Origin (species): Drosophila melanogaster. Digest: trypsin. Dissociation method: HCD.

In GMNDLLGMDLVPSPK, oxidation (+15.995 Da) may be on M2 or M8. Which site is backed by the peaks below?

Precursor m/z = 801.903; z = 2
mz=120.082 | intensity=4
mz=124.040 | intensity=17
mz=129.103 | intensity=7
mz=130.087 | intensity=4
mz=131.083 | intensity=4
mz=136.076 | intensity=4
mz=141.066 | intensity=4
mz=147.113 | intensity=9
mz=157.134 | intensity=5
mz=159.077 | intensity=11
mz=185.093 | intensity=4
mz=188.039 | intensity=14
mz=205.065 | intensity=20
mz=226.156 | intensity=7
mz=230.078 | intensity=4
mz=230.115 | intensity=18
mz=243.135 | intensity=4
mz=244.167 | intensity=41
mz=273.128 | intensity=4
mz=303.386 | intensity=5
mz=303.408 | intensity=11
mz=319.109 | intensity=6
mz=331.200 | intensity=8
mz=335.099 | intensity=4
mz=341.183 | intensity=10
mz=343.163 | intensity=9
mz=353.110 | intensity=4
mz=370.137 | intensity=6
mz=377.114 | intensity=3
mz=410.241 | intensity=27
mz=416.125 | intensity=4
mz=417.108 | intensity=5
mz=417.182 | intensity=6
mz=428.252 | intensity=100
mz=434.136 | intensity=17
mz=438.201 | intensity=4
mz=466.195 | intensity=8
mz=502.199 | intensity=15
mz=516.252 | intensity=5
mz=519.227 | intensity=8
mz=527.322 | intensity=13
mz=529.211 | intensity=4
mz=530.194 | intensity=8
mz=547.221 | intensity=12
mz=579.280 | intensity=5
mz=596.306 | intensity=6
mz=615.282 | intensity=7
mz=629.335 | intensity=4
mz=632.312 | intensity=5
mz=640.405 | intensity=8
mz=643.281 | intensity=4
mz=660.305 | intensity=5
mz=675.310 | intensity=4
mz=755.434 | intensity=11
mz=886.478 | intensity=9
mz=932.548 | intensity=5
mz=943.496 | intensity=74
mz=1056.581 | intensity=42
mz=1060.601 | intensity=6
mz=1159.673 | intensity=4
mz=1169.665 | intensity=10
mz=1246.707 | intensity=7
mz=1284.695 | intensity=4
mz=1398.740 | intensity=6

With the modification at M2, the peptide reads GM(ox)NDLLGMDLVPSPK. What is seen for b(2) at 205.065, y(9) at 943.496 and y(10) at 1056.581 fits M2 and does not fit M8.

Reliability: confident, 99%
Peaks accounted for: 428.252 is y(4) | 943.496 is y(9) | 1056.581 is y(10) | 244.167 is y(2) | 410.241 is y(4)-H2O | 205.065 is b(2) | 434.136 is b(4) | 527.322 is y(5) | 547.221 is b(5) | 755.434 is y(7) | 1169.665 is y(11) | 343.163 is NDL internal | 886.478 is y(8) | 147.113 is y(1) | 640.405 is y(6) | 519.227 is a(5) | 530.194 is b(5)-NH3 | 331.200 is y(3) | 129.103 is y(1)-H2O | 226.156 is y(2)-H2O | 417.182 is LGMD internal | 1398.740 is y(13) | 319.109 is b(3) | 596.306 is b(6)-CH4SO | 370.137 is b(4)-CH4SO | 417.108 is b(4)-NH3 | 660.305 is b(6) | 632.312 is a(6) | 230.078 is ND internal | 141.066 is b(2)-CH4SO | 1284.695 is y(12) | 185.093 is PS internal | 529.211 is b(5)-H2O | 130.087 is y(1)-NH3 | 643.281 is b(6)-NH3 | 416.125 is b(4)-H2O | 377.114 is M(ox)ND internal